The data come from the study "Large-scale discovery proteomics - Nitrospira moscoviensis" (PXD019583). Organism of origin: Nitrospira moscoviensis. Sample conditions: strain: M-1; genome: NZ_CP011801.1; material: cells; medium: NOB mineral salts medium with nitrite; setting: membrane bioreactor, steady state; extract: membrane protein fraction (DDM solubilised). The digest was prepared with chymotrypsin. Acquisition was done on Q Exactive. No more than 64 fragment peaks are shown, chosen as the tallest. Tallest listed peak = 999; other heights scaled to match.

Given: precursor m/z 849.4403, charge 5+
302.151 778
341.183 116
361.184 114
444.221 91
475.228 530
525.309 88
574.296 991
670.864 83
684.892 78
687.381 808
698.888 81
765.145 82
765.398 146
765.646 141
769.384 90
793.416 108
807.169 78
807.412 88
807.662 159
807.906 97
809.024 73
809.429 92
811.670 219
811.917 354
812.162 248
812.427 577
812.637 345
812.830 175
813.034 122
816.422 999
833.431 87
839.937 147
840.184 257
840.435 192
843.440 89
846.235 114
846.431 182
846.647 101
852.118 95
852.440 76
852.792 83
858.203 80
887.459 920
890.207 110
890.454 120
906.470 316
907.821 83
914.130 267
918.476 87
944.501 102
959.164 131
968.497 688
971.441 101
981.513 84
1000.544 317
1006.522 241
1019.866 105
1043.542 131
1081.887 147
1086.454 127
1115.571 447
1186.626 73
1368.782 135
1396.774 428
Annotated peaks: 361.184 (y3); 475.228 (y4); 574.296 (y5); 687.381 (y6); 816.422 (y7); 887.459 (y8); 1000.544 (y9); 1115.571 (y10); 670.864 (y12 2+); 444.221 (b4); 769.384 (b7); 971.441 (b9); 914.130 (b25 3+); 968.497 (b26 3+); 1043.542 (b28 3+); 1081.887 (b29 3+); 341.183 (internal PKD)
First choice: ADTRPVESN(+0.98)DTEAGKSSNRRIEIVLYPKDLAEIVNADR (0.80)
Observed mass: 4242.165 Da